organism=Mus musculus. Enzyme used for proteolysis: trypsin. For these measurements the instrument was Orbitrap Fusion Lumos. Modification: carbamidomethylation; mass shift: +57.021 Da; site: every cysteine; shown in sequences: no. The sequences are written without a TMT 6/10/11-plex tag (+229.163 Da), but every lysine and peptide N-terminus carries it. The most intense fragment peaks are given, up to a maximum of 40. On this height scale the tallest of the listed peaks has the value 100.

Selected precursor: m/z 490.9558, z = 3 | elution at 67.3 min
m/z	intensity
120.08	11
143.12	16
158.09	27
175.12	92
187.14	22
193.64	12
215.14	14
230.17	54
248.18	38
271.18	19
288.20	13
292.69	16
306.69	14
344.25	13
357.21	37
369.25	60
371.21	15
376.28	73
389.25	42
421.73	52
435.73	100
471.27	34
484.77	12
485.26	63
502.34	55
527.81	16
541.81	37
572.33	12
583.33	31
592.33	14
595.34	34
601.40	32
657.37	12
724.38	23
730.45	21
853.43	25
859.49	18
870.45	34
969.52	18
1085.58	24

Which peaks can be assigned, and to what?
- 175.12: y1 +R
- 288.20: y2 +L
- 389.25: y3 +T
- 502.34: y4 +L
- 601.40: y5 +V
- 730.45: y6 +E
- 859.49: y7 +E
- 1085.58: y9 +PE
- 193.64: b1^2 +R
- 306.69: b3^2 +PE
- 371.21: b4^2 +E
- 870.45: b5 +E
- 435.73: b5^2
- 969.52: b6 +V
- 485.26: b6^2
- 541.81: b7^2 +L
- 592.33: b8^2 +T
- 158.09: y1-17
- 271.18: y2-17
- 292.69: y5-17^2
- 357.21: y6-17^2
- 421.73: y7-17^2
- 595.34: b3-17
- 724.38: b4-17
- 853.43: b5-17
- 583.33: b8-18^2
- 187.14: int. LT-28
- 215.14: int. LT
- 230.17: intact tag

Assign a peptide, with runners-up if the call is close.
RPEEEVLTLR (confidence 99%)

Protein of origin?
Eukaryotic translation initiation factor 5B (Eif5b, Q05D44), residues 276 to 285.

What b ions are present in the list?
b1, b3, b4, b5, b6, b7 and b8.

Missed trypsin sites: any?
It has none.

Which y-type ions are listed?
y1, y2, y3, y4, y5, y6, y7 and y9.